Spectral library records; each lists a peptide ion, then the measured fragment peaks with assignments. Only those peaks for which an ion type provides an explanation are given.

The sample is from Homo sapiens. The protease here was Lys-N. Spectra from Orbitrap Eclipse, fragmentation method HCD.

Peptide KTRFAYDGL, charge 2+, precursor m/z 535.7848
120.081 | 9032 immonium F
132.102 | 2849 y1
136.075 | 10000 immonium Y
189.123 | 3202 y2
384.210 | 2345 b6++
441.728 | 3459 b7++
604.359 | 2468 b5
767.409 | 3434 b6
882.450 | 6914 b7
924.460 | 2655 y8-H2O
942.461 | 4087 y8
Assignment confidence: near certain

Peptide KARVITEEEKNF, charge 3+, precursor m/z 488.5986
120.081 | 10000 immonium F
166.086 | 3655 y1
263.103 | 1417 y2-NH3
280.130 | 1333 y2
284.699 | 1306 b5++
326.712 | 1116 b6-NH3++
339.213 | 1084 b3-NH3
408.222 | 1992 y3
422.225 | 1848 y10+++
438.283 | 1255 b4-NH3
482.926 | 1951 prec-NH3+++
520.268 | 1086 b9-NH3++
528.788 | 1677 b9++
551.363 | 2121 b5-NH3
568.393 | 1752 b5
592.835 | 1555 b10++
641.342 | 1917 b11-NH3++
659.835 | 1843 y11-NH3++
781.459 | 1258 b7-NH3
798.480 | 1708 b7
910.487 | 1083 b8-NH3
927.517 | 1823 b8
1028.571 | 1342 a9
1039.541 | 1290 b9-NH3
1056.567 | 3393 b9
Assignment confidence: near certain